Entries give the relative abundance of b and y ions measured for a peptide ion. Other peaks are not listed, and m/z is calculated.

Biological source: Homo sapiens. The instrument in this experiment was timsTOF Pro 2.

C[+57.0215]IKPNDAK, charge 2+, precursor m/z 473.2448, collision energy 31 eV
218.150, int 67 = y2 | 333.177, int 281 = y3
402.217, int 123 = b3 | 447.220, int 488 = y4
544.273, int 999 = y5 | 613.313, int 202 = b5
672.367, int 56 = y6 | 728.340, int 292 = b6
799.377, int 264 = b7

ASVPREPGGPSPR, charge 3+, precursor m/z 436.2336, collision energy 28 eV
272.172, int 156 = y2 | 355.198, int 189 = b4
359.204, int 142 = y3 | 456.257, int 66 = y4
476.752, int 246 = y9^2 | 511.299, int 47 = b5
513.278, int 237 = y5 | 525.278, int 999 = y10^2
570.299, int 142 = y6 | 574.812, int 199 = y11^2
618.328, int 246 = y12^2 | 667.352, int 294 = y7
796.395, int 47 = y8

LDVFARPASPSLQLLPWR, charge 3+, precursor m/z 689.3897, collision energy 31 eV
229.629, int 448 = y3^2 | 328.187, int 700 = b3
458.251, int 712 = y3 | 475.255, int 379 = b4
479.261, int 402 = b9^2 | 527.788, int 333 = b10^2
555.327, int 517 = y9^2 | 571.304, int 264 = b11^2
571.335, int 838 = y4 | 634.362, int 241 = y11^2
682.888, int 873 = y12^2 | 684.419, int 517 = y5
691.875, int 356 = b13^2 | 702.393, int 769 = b6
748.417, int 149 = b14^2 | 796.457, int 999 = y14^2
812.478, int 689 = y6 | 869.991, int 115 = y15^2
870.483, int 505 = b8 | 919.525, int 115 = y16^2
925.562, int 115 = y7 | 957.515, int 792 = b9
977.039, int 539 = y17^2 | 1012.594, int 448 = y8
1109.647, int 482 = y9 | 1141.600, int 126 = b11
1254.684, int 138 = b12 | 1364.769, int 126 = y12

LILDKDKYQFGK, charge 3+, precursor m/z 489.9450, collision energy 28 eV
351.203, int 145 = y3 | 507.274, int 855 = y8^2
564.788, int 776 = y9^2 | 621.330, int 158 = y10^2
642.325, int 959 = y5 | 677.872, int 657 = y11^2
770.420, int 381 = y6 | 885.446, int 999 = y7
1128.568, int 131 = y9

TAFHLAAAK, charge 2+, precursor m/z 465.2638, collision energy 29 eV
289.187, int 309 = y3 | 360.224, int 678 = y4
457.219, int 678 = b4 | 473.308, int 797 = y5
570.303, int 630 = b5 | 610.367, int 987 = y6
641.341, int 999 = b6 | 712.378, int 333 = b7
757.436, int 238 = y7 | 783.415, int 523 = b8
828.473, int 321 = y8

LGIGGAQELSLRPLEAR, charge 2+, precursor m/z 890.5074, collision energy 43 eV
246.156, int 679 = y2 | 585.336, int 577 = y5
597.336, int 448 = b7 | 1054.637, int 807 = y9
1195.679, int 282 = b12 | 1534.859, int 999 = b15
1605.896, int 295 = b16

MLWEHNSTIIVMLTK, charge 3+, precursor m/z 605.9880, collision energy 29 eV
361.245, int 278 = y3 | 492.285, int 611 = y4
556.763, int 477 = b9^2 | 591.353, int 422 = y5
628.855, int 255 = y11^2 | 693.376, int 444 = y12^2
704.438, int 633 = y6 | 786.416, int 355 = y13^2
817.522, int 111 = y7 | 842.958, int 766 = y14^2
898.388, int 122 = b7 | 999.435, int 999 = b8
1005.601, int 233 = y9 | 1112.519, int 588 = b9
1119.644, int 500 = y10

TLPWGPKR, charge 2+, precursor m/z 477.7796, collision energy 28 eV
303.214, int 166 = y2 | 400.267, int 83 = y3
457.288, int 999 = y4 | 643.367, int 363 = y5
740.420, int 477 = y6

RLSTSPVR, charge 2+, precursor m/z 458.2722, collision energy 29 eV
371.240, int 146 = y3 | 458.272, int 999 = y4
545.304, int 139 = b5 | 559.320, int 37 = y5
642.357, int 78 = b6 | 646.352, int 265 = y6
741.425, int 217 = b7 | 759.436, int 214 = y7

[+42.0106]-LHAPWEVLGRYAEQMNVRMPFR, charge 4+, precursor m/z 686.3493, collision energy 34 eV
461.251, int 311 = b4 | 523.277, int 856 = b9^2
525.770, int 597 = y8^2 | 969.470, int 999 = b16^2
1378.672, int 960 = y11

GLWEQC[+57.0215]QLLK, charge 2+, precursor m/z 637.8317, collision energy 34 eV
260.197, int 494 = y2 | 373.281, int 206 = y3
501.340, int 814 = y4 | 661.370, int 999 = y5
789.429, int 113 = y6 | 918.471, int 618 = y7
1104.551, int 679 = y8

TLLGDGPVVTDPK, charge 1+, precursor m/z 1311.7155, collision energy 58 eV
557.293, int 737 = b6 | 559.309, int 868 = y5
658.377, int 213 = y6 | 753.414, int 770 = b8
812.451, int 917 = y8 | 852.483, int 377 = b9
927.478, int 164 = y9 | 953.530, int 164 = b10
1068.557, int 999 = b11 | 1097.584, int 426 = y11